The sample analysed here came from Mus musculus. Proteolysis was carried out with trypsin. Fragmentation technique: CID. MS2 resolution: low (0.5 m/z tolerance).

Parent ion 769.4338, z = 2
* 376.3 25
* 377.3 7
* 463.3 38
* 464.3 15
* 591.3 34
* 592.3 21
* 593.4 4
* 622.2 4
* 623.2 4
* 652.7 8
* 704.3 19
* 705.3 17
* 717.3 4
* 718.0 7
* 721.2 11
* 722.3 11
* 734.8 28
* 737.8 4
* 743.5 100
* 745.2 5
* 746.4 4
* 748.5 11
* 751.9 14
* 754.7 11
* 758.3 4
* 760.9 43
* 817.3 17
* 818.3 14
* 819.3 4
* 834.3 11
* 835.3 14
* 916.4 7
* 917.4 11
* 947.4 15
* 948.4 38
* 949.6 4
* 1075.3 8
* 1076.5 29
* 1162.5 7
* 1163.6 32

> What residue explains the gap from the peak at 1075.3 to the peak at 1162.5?
A residue mass of 87.0, that of serine (S), matches the observed gap of 87.2.

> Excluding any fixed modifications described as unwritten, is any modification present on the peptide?
Yes, it carries carbamidomethylation on C4 and a TMT 6/10/11-plex tag on K11.

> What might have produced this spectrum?
AYQC(cam)VVLLQSK(tmt)
Probability correct: 99%
Other candidates: none found

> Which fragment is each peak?
376.3 [y1], 377.3 [y1 13C], 463.3 [y2], 464.3 [y2 13C], 591.3 [y3], 622.2 [b5], 704.3 [y4], 721.2 [b6], 817.3 [y5], 834.3 [b7], 916.4 [y6], 947.4 [b8], 1075.3 [b9], 1162.5 [b10]

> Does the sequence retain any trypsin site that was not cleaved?
None were missed.

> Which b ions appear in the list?
b5, b6, b7, b8, b9 and b10.

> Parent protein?
Arginine--tRNA ligase, cytoplasmic (Rars1, Q9D0I9), residues 290 to 300.